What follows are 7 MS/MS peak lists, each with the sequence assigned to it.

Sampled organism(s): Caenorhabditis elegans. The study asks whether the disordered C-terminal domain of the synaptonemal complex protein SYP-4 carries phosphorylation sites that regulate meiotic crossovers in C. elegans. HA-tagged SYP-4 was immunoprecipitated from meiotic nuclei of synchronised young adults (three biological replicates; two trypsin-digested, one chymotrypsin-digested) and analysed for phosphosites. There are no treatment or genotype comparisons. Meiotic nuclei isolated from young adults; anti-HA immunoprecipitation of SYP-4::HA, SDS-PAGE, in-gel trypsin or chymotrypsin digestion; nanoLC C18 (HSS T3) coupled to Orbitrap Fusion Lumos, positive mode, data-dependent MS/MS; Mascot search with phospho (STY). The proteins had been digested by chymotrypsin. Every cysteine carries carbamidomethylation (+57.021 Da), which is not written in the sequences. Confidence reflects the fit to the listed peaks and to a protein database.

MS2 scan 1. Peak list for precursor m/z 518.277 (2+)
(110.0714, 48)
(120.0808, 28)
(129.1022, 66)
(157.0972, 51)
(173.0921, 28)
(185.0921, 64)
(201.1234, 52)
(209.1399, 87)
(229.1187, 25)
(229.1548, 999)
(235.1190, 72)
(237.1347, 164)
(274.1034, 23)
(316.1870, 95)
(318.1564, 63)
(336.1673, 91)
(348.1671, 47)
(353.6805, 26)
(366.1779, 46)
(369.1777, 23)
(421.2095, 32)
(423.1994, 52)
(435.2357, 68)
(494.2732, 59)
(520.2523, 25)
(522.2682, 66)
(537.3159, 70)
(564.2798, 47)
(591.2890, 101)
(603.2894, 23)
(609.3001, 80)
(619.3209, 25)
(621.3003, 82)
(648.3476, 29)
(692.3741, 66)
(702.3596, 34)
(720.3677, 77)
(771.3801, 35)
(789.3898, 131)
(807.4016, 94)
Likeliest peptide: TPHVEGVSPL, 99%
Formula: C46H74N12O15; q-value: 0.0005; Order taken from the database: T1-H3, P9-L10
Assignments:
110.0714 → imm. H
129.1022 → int(GV-CO)
157.0972 → int(GV)
185.0921 → int(SP)
201.1234 → int(VE-CO)
209.1399 → int(HV-CO)
229.1187 → int(VE)
229.1548 → y2
235.1190 → int(PH)
237.1347 → int(HV)
316.1870 → y3
318.1564 → b3-H2O
336.1673 → b3
348.1671 → int(HVE-H2O)
366.1779 → int(HVE)
423.1994 → int(HVEG)
435.2357 → b4
520.2523 → int(PHVEG)
564.2798 → b5
603.2894 → b6-H2O
619.3209 → int(PHVEGV)
621.3003 → b6
692.3741 → a7
702.3596 → b7-H2O
720.3677 → b7
789.3898 → b8-H2O
807.4016 → b8

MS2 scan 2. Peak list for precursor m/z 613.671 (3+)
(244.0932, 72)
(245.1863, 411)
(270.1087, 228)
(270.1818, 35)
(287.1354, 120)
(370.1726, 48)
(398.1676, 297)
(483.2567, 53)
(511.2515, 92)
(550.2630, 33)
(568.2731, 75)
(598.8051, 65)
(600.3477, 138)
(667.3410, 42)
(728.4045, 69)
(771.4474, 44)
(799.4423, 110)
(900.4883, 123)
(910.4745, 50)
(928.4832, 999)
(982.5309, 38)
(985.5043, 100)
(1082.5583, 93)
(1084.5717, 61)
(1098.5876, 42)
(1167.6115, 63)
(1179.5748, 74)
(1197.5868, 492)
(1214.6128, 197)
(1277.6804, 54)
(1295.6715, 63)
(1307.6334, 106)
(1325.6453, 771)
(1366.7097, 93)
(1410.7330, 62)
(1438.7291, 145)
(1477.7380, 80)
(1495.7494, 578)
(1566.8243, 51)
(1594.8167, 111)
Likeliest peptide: RKTVDQAEPGDQLGVLL, 99%
Formula: C79H135N23O27; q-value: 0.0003; Order taken from the database: R1-D5, P9-G10
Assignments:
244.0932 → int(DQ)
245.1863 → y2
270.1087 → int(PGD)
270.1818 → int(LGV)
398.1676 → int(PGDQ)
511.2515 → int(PGDQL)
568.2731 → int(PGDQLG)
600.3477 → b5
728.4045 → b6
771.4474 → a7
799.4423 → b7
900.4883 → a8
910.4745 → b8-H2O
928.4832 → b8
1082.5583 → b10
1179.5748 → b11-H2O
1197.5868 → b11
1307.6334 → b12-H2O
1325.6453 → b12
1410.7330 → a13
1438.7291 → b13
1477.7380 → b14-H2O
1495.7494 → b14
1566.8243 → a15
1594.8167 → b15

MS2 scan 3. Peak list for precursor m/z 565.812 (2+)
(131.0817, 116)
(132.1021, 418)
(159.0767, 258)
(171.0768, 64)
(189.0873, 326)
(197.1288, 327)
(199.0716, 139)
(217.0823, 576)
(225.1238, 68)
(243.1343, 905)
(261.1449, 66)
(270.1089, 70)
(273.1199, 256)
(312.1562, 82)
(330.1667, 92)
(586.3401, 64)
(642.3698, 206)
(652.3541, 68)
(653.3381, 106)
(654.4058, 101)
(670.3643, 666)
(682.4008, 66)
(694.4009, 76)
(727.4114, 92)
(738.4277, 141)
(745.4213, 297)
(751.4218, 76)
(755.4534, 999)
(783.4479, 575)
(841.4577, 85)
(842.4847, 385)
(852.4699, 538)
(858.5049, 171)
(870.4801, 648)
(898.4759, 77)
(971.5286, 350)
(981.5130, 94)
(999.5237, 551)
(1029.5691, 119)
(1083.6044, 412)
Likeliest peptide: TGNLRQLSEL, 99%
Formula: C47H83N15O17; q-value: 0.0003; Order taken from the database: R5-Q6
Assignments:
131.0817 → a2
132.1021 → y1
159.0767 → b2
189.0873 → int(SE-CO)
199.0716 → int(SE-H2O)
217.0823 → int(SE)
243.1343 → y2-H2O
261.1449 → y2
273.1199 → b3
330.1667 → y3-H2O
642.3698 → a6
652.3541 → b6-H2O
653.3381 → b6-NH3
670.3643 → b6
727.4114 → y6-H2O
745.4213 → y6
755.4534 → a7
783.4479 → b7
842.4847 → a8
852.4699 → b8-H2O
858.5049 → y7
870.4801 → b8
971.5286 → a9
981.5130 → b9-H2O
999.5237 → b9
1029.5691 → y9

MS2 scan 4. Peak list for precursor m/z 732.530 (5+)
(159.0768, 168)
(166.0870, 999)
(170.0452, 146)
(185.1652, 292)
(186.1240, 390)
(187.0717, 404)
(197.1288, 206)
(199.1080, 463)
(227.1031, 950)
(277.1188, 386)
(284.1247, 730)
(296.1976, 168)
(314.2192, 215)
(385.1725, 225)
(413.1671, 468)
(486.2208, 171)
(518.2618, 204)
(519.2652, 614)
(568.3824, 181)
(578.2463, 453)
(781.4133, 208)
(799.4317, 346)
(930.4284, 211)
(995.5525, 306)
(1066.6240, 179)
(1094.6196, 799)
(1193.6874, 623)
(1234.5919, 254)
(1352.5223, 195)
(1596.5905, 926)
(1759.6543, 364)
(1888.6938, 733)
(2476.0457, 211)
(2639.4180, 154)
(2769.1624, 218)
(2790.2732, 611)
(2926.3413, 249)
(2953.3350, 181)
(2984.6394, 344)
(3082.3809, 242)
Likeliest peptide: GKKPETASPVVVPAAKDDEDEEHDEDYEPEGEF, 90%
Formula: C157H232N38O63; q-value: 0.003; Order taken from the database: G1-K2, P4-S8, P9-V10, P13-D26, Y27-E28, P29-E32
Assignments:
166.0870 → y1
186.1240 → b2
277.1188 → y2-H2O
284.1247 → int(PEG)
296.1976 → int(PVV)
314.2192 → b3
413.1671 → int(EPEG)
486.2208 → int(PETAS)
578.2463 → y5
799.4317 → b8
930.4284 → b26^3
995.5525 → b10
1066.6240 → a11
1094.6196 → b11
1193.6874 → b12

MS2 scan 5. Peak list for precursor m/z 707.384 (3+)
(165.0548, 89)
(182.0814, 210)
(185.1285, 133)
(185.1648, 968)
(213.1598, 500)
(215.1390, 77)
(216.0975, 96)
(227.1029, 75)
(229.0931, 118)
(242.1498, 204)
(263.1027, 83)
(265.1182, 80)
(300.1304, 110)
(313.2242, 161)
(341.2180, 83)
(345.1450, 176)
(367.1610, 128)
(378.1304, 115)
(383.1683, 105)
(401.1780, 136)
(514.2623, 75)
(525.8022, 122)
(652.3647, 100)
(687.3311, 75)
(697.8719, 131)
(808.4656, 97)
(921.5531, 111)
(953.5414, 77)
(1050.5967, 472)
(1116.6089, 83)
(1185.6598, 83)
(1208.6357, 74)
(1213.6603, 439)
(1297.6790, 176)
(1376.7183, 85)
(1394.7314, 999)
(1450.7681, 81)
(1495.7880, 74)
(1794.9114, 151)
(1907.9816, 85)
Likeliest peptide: VIIANNTPPLRKSEIEYY, 90%
Formula: C97H154N24O29; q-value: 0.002; Order taken from the database: V1-I2, A4-N6, P9-E16
Assignments:
182.0814 → y1
185.1285 → int(IA)
185.1648 → a2
213.1598 → b2
216.0975 → int(NT)
229.0931 → int(NN)
300.1304 → int(ANN)
345.1450 → y2
401.1780 → int(ANNT)
697.8719 → y11^2
1297.6790 → y10
1376.7183 → y11-H2O
1394.7314 → y11
1495.7880 → y12
1794.9114 → y15
1907.9816 → y16

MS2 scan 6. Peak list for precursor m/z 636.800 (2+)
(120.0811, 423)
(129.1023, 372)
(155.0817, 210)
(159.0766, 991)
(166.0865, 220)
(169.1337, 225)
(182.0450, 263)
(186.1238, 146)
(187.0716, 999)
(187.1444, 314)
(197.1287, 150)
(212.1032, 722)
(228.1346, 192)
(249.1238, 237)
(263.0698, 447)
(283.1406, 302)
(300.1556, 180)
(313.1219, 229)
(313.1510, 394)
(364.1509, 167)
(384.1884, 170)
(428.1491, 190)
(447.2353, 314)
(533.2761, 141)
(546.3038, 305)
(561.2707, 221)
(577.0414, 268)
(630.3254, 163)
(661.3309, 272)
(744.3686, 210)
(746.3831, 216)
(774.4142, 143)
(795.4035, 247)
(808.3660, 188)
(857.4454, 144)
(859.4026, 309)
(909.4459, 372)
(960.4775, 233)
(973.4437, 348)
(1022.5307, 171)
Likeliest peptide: DALNGKFVDM(+15.99)F, 99%
Formula: C57H85N13O18S; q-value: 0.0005; Order taken from the database: D1-A2, G5-F7
Assignments:
120.0811 → imm. F
159.0766 → a2
166.0865 → y1
187.0716 → b2
249.1238 → y2-CH4SO
300.1556 → b3
313.1219 → y2
364.1509 → y3-CH4SO
428.1491 → y3
447.2353 → int(NGKF)
746.3831 → b7
795.4035 → y7-CH4SO
859.4026 → y7
909.4459 → y8-CH4SO
960.4775 → b9
973.4437 → y8
1022.5307 → y9-CH4SO

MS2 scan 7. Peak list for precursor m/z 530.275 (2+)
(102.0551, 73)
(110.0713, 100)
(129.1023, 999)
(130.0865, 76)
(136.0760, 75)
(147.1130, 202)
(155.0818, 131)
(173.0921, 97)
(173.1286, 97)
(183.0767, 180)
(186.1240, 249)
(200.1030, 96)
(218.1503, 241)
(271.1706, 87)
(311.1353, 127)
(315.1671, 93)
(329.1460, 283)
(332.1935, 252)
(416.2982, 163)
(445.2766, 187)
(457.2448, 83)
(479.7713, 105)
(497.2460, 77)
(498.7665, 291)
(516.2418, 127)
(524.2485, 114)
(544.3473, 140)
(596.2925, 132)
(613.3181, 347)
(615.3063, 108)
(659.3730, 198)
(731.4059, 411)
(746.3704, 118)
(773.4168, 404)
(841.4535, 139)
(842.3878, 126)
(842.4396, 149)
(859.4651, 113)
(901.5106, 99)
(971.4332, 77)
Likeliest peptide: EAQAEDRKL, 90%
Formula: C43H74N14O17; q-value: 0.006; Order taken from the database: E1-A2, A4-D6, R7-L9
Assignments:
102.0551 → a1
173.0921 → a2
183.0767 → b2-H2O
311.1353 → b3-H2O
329.1460 → b3
416.2982 → y3
457.2448 → y8-NH3^2
731.4059 → y6
841.4535 → y7-H2O
842.4396 → y7-NH3
859.4651 → y7